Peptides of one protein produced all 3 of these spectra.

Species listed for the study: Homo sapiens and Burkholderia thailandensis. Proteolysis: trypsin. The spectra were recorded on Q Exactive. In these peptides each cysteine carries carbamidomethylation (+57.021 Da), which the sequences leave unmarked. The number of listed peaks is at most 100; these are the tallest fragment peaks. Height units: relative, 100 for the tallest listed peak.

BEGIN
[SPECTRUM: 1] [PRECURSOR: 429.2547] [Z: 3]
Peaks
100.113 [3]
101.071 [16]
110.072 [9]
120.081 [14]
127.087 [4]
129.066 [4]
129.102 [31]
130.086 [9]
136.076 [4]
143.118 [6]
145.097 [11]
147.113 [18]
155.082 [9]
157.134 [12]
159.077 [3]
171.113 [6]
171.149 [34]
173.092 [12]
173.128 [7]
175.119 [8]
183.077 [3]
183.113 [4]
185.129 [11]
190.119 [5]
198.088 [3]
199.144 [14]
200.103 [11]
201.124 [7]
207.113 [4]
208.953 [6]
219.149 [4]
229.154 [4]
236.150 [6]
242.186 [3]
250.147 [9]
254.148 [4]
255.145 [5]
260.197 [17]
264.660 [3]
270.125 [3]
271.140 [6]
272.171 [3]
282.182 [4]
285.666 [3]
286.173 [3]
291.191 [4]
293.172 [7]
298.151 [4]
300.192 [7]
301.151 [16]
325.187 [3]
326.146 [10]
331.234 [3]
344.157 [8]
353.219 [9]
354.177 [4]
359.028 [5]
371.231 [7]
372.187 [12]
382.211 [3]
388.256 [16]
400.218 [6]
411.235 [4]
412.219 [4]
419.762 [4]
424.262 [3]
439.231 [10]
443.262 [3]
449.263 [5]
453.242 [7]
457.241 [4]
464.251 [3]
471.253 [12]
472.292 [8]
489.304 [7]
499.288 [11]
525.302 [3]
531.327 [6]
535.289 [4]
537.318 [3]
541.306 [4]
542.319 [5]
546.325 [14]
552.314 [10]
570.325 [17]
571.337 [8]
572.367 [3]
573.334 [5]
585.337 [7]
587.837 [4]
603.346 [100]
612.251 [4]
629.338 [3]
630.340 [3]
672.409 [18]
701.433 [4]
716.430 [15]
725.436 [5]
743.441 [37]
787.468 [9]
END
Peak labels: 147.11 -> y1 +K, 260.20 -> y2 +L, 331.23 -> y3 +A, 388.26 -> y4 +G, 489.30 -> y5 +T, 546.33 -> y6 +G, 603.35 -> y7 +G, 716.43 -> y8 +L, 787.47 -> y9 +A, 199.14 -> b2 +VV, 300.19 -> b3 +T, 371.23 -> b4 +A, 499.29 -> b5 +Q, 570.33 -> b6 +A, 129.10 -> y1-H2O, 130.09 -> y1-NH3, 242.19 -> y2-H2O, 236.15 -> y5-H2O^2+, 264.66 -> y6-H2O^2+, 585.34 -> y7-H2O, 293.17 -> y7-H2O^2+, 449.26 -> y10-H2O^2+, 282.18 -> b3-H2O, 353.22 -> b4-H2O, 552.31 -> b6-H2O, 171.15 -> a2, 129.07 -> internal-GA, 143.12 -> internal-LG-CO, 145.10 -> internal-TA-CO, 155.08 -> internal-TA-H2O, 157.13 -> internal-AL-CO, 159.08 -> internal-GT, 171.11 -> internal-LG, 173.09 -> internal-TA, 173.13 -> internal-VT-CO, 183.11 -> internal-VT-H2O, 185.13 -> internal-AL, 200.10 -> internal-AQ, 201.12 -> internal-VT, 271.14 -> internal-AQA, 301.15 -> internal-TAQ, 372.19 -> internal-TAQA, 400.22 -> internal-VTAQ, 101.07 -> immonium Q
Best hit: VVTAQALGGTGALK (very strong, 99%)

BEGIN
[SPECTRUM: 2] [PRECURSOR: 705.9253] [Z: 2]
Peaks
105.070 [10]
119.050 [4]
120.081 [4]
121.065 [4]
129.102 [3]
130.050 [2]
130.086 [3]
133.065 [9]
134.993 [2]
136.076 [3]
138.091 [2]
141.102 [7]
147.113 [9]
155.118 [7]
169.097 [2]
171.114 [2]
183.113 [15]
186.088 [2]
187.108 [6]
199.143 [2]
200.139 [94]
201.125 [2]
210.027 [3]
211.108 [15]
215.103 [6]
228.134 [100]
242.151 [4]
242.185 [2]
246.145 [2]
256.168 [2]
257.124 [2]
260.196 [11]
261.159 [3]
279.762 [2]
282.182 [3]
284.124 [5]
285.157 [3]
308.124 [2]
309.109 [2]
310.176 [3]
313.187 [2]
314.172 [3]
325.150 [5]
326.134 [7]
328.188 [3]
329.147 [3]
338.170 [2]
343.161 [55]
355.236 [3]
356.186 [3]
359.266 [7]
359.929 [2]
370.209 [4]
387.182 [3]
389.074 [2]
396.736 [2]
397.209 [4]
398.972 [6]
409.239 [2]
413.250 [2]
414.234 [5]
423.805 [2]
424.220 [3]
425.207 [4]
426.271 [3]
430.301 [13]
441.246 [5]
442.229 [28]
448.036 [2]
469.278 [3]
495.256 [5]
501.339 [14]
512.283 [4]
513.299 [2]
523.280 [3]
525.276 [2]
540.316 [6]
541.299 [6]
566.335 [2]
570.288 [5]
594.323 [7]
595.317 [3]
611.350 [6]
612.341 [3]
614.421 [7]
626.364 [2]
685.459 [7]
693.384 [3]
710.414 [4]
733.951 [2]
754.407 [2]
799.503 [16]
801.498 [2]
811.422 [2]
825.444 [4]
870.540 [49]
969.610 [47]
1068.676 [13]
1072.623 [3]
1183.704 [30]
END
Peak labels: 147.11 -> y1 +K, 260.20 -> y2 +L, 359.27 -> y3 +V, 430.30 -> y4 +A, 501.34 -> y5 +A, 614.42 -> y6 +I, 685.46 -> y7 +A, 799.50 -> y8 +N, 870.54 -> y9 +A, 969.61 -> y10 +V, 1068.68 -> y11 +V, 1183.70 -> y12 +D, 228.13 -> b2 +NL, 343.16 -> b3 +D, 442.23 -> b4 +V, 541.30 -> b5 +V, 612.34 -> b6 +A, 129.10 -> y1-H2O, 130.09 -> y1-NH3, 242.19 -> y2-H2O, 211.11 -> b2-NH3, 325.15 -> b3-H2O, 326.13 -> b3-NH3, 424.22 -> b4-H2O, 425.21 -> b4-NH3, 594.32 -> b6-H2O, 200.14 -> a2, 414.23 -> a4, 513.30 -> a5, 171.11 -> internal-VA, 186.09 -> internal-AN, 187.11 -> internal-DV-CO, 199.14 -> internal-VV, 215.10 -> internal-DV, 242.15 -> internal-AAV, 257.12 -> internal-ANA, 285.16 -> internal-VAN, 314.17 -> internal-DVV, 328.19 -> internal-LDV, 355.24 -> internal-IAAV, 370.21 -> internal-ANAI
Best hit: NLDVVANAIAAVLK (strong, 90%)

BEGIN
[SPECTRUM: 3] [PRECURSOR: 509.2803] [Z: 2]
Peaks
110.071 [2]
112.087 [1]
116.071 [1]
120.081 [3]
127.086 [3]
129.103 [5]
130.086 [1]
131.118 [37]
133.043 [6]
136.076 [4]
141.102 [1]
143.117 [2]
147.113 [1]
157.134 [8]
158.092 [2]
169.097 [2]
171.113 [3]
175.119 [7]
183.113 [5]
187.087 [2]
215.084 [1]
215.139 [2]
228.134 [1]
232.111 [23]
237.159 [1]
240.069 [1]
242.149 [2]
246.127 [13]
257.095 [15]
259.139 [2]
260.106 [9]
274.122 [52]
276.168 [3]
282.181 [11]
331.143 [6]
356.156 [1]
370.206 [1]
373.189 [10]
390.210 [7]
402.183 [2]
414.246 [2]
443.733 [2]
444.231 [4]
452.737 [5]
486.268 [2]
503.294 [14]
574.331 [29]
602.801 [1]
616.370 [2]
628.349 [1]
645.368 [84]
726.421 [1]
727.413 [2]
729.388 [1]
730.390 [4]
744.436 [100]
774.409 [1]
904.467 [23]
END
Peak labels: 175.12 -> y1 +R, 276.17 -> y2 +T, 390.21 -> y3 +N, 503.29 -> y4 +L, 574.33 -> y5 +A, 645.37 -> y6 +A, 744.44 -> y7 +V, 904.47 -> y8 +C, 452.74 -> y8^2+, 274.12 -> b2 +IC, 373.19 -> b3 +V, 444.23 -> b4 +A, 628.35 -> b6 +AL, 158.09 -> y1-NH3, 259.14 -> y2-NH3, 486.27 -> y4-NH3, 726.42 -> y7-H2O, 727.41 -> y7-NH3, 443.73 -> y8-H2O^2+, 246.13 -> a2, 143.12 -> internal-VA-CO, 171.11 -> internal-VA, 228.13 -> internal-LN, 232.11 -> internal-CV-CO, 242.15 -> internal-VAA, 260.11 -> internal-CV, 331.14 -> internal-CVA, 370.21 -> internal-AALN, 402.18 -> internal-CVAA, 112.09 -> immonium R-NH3, 133.04 -> immonium C(cam)
Best hit: ICVAALNTR (very strong, 99%)

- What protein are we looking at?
  Aminotransferase (C7S16_5187, A0AAW9CS18, Burkholderia thailandensis).

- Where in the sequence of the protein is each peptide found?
  VVTAQALGGTGALK (67-80), ICVAALNTR (347-355), NLDVVANAIAAVLK (356-369).

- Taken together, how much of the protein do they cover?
  They cover 37 of 369 residues (10%).